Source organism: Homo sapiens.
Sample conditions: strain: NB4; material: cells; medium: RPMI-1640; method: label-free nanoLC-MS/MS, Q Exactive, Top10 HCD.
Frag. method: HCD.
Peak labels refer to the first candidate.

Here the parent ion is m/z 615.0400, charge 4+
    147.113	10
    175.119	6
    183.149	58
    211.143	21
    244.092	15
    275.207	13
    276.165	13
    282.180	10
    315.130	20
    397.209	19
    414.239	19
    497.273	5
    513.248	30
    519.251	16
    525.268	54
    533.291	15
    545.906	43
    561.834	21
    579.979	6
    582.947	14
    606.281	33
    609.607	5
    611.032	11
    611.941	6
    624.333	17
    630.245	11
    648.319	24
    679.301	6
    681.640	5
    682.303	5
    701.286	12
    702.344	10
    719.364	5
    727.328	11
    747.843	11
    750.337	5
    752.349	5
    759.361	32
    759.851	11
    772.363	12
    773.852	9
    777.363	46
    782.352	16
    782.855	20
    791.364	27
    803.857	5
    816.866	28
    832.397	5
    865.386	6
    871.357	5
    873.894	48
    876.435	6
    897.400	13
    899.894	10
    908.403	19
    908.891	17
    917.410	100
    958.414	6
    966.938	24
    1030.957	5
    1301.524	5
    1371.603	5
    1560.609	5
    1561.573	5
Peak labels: 147.11: y1, 183.15: a2, 211.14: b2, 244.09: internal DQ, 275.21: y2, 282.18: b3, 315.13: internal ADQ, 397.21: b4, 497.27: a5, 525.27: b5, 533.29: y4, 606.28: b11++, 611.94: y16+++, 624.33: b6, 648.32: y5, 747.84: b14++, 759.36: y13++, 777.36: y6, 782.35: b15-H2O++, 782.86: b15-NH3++, 791.36: b15++, 816.87: y14++, 865.39: y15-NH3++, 873.89: y15++, 876.44: y7, 908.40: y16-H2O++, 908.89: y16-NH3++, 917.41: y16++, 958.41: y17-NH3++, 966.94: y17++, 1030.96: y18++
Rank 1: PIADQVSNDDRPEGSVEDEEKK
Estimated confidence: 0.99
Error: +0.2 ppm | Matched intensity: 68% | Bond coverage: 16 of 21 | From protein: Apoptotic chromatin condensation inducer in the nucleus (ACIN1, Q9UKV3) | Protein's organism: Homo sapiens | Residues whose order the peaks leave open: P1-I2, D10-R11, P12-G14